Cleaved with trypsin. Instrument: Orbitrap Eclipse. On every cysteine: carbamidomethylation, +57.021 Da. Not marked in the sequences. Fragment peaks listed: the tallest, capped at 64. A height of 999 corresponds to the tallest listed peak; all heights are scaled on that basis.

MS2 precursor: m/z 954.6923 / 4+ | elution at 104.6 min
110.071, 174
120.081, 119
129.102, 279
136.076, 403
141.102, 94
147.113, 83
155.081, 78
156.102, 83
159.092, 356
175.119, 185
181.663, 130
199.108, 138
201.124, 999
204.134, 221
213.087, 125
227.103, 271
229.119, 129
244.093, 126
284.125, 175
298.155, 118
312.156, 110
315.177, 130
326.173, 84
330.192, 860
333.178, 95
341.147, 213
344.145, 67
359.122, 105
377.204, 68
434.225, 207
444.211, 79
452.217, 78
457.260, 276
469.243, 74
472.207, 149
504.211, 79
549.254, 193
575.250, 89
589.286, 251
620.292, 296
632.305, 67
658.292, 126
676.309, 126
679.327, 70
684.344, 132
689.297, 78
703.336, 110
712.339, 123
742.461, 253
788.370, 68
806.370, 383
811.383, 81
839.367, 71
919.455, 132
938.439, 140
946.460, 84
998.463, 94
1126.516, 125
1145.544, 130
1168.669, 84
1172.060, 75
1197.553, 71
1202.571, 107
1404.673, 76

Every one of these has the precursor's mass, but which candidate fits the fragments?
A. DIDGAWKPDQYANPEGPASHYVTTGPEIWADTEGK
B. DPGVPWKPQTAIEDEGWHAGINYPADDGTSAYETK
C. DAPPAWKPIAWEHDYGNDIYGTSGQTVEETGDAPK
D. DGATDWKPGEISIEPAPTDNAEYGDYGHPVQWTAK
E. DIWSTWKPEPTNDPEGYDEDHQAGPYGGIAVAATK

A, i.e. DIDGAWKPDQYANPEGPASHYVTTGPEIWADTEGK. Series b and y, matched ions: 17 for A, 3 for B, 3 for C, 2 for D and 2 for E.

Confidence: 99%
Fragment annotation:
ion	m/z
y1+	147.113
y2+	204.134
y3+	333.178
y4+	434.225
y5+	549.254
y6+	620.292
y7+	806.370
y8+	919.455
y10+	1145.544
y11+	1202.571
y13+	1404.673
b2+	229.119
b3+	344.145
b5+	472.207
b6+	658.292
b9+	998.463
b10+	1126.516
y1-H2O+	129.102
y7-H2O+	788.370
b22-H2O++	1197.553
a2+	201.124
a5+	444.211
internal GP	155.081
internal PE-CO	199.108
internal PD	213.087
internal PE	227.103
internal DQ	244.093
internal PEG	284.125
internal PDQ	341.147
internal PEGPA	452.217
internal KPDQ	469.243
internal PDQY	504.211
internal PDQYA	575.250
imm. H	110.071
imm. Y	136.076
imm. W	159.092